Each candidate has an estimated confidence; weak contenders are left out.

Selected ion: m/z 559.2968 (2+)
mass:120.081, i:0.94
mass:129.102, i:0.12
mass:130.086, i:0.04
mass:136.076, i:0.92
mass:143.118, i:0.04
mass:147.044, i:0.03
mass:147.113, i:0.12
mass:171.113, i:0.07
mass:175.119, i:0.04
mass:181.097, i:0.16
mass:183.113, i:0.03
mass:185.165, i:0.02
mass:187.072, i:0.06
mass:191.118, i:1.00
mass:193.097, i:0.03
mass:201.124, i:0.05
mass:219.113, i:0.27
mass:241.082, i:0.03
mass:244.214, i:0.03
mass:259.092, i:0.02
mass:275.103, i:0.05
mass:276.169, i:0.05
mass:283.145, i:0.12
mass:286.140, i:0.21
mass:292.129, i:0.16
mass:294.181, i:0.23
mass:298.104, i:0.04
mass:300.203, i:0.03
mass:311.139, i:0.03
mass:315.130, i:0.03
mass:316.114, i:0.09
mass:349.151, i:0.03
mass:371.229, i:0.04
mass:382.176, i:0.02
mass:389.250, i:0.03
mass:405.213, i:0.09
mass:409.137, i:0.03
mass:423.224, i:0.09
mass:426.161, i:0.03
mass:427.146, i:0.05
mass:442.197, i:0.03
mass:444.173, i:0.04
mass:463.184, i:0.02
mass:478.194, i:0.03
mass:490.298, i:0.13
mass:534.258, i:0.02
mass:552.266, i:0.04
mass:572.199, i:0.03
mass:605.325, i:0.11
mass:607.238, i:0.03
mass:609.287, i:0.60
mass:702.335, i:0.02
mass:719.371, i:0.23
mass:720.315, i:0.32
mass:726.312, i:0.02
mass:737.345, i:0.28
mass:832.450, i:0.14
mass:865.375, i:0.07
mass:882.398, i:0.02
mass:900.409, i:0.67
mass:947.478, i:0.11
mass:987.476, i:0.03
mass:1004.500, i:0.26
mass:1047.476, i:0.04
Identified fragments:
| m/z | ion |
|---|---|
| 1004.500 | y9 |
| 719.371 | y6 |
| 286.140 | b3 |
| 832.450 | y7 |
| 490.298 | y4 |
| 947.478 | y8 |
| 605.325 | y5 |
| 171.113 | b2 |
| 276.169 | y2 |
| 175.119 | y1 |
| 143.118 | a2 |
| 389.250 | y3 |
| 987.476 | y9-NH3 |
| 702.335 | y6-NH3 |
Best hit: LGDLNDTLTR - confident, 99%
Molecular formula: C46H80N14O18
Calculated monoisotopic mass: 1116.5775 Da
Error: +1.4 ppm
Intensity explained: 17%
Bonds covered: 9 of 9
Species: Entamoeba histolytica
Order not fixed by the main ion series: none
Further peaks fit a co-eluting peptide: AFYQGEEFK (2+), giving y1 147.113, b2 219.113, y2 294.181, b3 382.176, y3 423.224, y4 552.266, y5 609.287, y6 737.345, y7 900.409, y8 1047.476

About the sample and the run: Sample organism: Entamoeba histolytica HM-1:IMSS. Sample details: strain: HM-1:IMSS; material: trophozoites; genotype: empty vector (pEhEx-HA mock); treatment: DSP crosslinking; medium: BIS medium; extract: anti-HA co-immunoprecipitation eluate. Proteins were digested with trypsin. Measurements were performed with Orbitrap Fusion Lumos as the instrument.